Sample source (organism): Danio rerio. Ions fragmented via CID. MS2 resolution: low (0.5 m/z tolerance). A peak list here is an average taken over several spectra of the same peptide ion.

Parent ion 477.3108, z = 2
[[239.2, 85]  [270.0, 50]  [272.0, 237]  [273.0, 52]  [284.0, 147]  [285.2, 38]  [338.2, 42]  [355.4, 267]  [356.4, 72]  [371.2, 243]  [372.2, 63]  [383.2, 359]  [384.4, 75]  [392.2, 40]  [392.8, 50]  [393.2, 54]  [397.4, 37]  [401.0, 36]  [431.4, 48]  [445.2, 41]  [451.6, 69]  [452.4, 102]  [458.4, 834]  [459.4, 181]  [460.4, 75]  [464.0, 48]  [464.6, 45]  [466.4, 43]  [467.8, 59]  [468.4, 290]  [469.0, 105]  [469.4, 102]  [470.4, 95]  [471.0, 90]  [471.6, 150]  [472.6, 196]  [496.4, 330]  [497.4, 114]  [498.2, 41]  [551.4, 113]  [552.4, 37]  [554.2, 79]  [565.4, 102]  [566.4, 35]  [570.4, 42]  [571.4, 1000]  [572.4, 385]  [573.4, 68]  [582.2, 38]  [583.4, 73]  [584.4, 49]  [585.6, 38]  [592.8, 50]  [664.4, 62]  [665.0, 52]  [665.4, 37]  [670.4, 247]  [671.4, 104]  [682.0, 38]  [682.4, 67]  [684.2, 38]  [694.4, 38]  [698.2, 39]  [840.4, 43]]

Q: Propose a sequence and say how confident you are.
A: LGLVLSVPR (prob. 99%)

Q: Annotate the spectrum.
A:
272.0: y2
284.0: b3
371.2: y3
372.2: y3 isotope
383.2: b4
384.4: b4 isotope
458.4: y4
459.4: y4 isotope
468.4: prec-H2O++
496.4: b5
497.4: b5 isotope
565.4: b6-H2O
566.4: b6-H2O isotope
571.4: y5
572.4: y5 isotope
583.4: b6
664.4: b7-H2O
670.4: y6
671.4: y6 isotope
682.4: b7

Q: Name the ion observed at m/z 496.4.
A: m/z 496.4 is b5: the first 5 residues (LGLVL), charge 1+.

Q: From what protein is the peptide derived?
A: Kelch-like protein 41b (klhl41b, F1QEG2), residues 142 to 150.

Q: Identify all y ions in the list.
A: y2, y3, y4, y5 and y6.